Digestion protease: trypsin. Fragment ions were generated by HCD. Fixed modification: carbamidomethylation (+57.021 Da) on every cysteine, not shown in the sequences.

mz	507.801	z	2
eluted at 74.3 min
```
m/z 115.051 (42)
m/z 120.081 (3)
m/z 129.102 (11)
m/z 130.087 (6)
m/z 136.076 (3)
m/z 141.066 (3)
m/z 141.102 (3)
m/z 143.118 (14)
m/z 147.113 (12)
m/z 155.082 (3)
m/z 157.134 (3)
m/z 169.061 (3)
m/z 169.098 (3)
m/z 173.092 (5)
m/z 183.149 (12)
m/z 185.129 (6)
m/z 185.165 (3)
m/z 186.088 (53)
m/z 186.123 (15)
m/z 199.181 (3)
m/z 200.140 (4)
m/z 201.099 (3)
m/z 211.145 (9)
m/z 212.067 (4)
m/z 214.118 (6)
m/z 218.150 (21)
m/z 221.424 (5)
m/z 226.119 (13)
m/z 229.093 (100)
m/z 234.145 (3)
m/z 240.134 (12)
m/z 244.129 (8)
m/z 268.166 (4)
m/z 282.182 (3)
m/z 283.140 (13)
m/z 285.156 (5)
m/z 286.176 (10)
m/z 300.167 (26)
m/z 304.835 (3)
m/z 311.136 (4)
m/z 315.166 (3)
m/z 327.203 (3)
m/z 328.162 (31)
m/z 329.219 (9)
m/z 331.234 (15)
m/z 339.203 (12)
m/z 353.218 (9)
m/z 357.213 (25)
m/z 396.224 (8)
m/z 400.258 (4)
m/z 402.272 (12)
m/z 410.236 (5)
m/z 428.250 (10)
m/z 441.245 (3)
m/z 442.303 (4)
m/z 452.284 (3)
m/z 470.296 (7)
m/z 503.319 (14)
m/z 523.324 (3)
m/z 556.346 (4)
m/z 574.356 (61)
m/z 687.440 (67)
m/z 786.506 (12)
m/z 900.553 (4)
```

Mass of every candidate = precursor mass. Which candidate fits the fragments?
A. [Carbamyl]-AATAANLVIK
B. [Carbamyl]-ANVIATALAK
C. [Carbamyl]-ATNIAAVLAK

Answer B: [Carbamyl]-ANVIATALAK. Count of matched b and y ions: 5 for A, 13 for B and 6 for C.

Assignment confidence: secure, 99%
Annotation: b1 (115.051) | y1-18 (129.102) | y1-17 (130.087) | y1 (147.113) | internal AT-18 (155.082) | internal IA-28 (157.134) | internal AT (173.092) | internal IA (185.129) | internal NV-28 (186.123) | y2-18 (200.140) | a2 (201.099) | b2-17 (212.067) | internal NV (214.118) | y2 (218.150) | internal ATA-18 (226.119) | b2 (229.093) | internal ATA (244.129) | internal IAT-18 (268.166) | internal IAT (286.176) | a3 (300.167) | b3-17 (311.136) | internal NVI (327.203) | b3 (328.162) | y3 (331.234) | internal IATA (357.213) | y4 (402.272) | b4 (441.245) | y5 (503.319) | y6-18 (556.346) | y6 (574.356) | y7 (687.440) | y8 (786.506) | y9 (900.553)